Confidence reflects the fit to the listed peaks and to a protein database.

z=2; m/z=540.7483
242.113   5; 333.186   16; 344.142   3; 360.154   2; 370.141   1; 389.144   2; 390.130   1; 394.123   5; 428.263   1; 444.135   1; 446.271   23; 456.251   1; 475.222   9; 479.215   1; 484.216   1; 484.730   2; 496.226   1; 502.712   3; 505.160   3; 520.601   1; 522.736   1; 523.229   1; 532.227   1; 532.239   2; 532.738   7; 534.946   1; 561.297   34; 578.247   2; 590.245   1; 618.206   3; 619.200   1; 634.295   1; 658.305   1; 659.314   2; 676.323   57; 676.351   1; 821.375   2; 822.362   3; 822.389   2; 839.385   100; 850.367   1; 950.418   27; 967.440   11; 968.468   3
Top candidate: (ac)-AQYDDIASR 85%; none of these 15%
Elemental formula: C45H69N13O18 | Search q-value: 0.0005 | Organism: Homo sapiens | Order not fixed by the main ion series: A7-R9
Fragment assignments:
  242.113 b2
  333.186 y3
  344.142 int DDI
  394.123 int YDD
  428.263 y4-H2O
  446.271 y4
  475.222 y8-H2O^2
  532.239 p-NH3^2
  561.297 y5
  618.206 b5-NH3
  676.323 y6
  821.375 y7-H2O
  822.362 y7-NH3
  839.385 y7
  950.418 y8-NH3
  967.440 y8

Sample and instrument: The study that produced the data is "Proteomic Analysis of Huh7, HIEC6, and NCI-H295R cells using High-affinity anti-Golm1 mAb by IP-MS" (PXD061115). Material from Homo sapiens was analysed. The sample: strain: HIEC-6; treatment: control IgG pull-down; extract: immunoprecipitation. Protease used: trypsin. Instrument | Bruker Daltonics timsTOF series.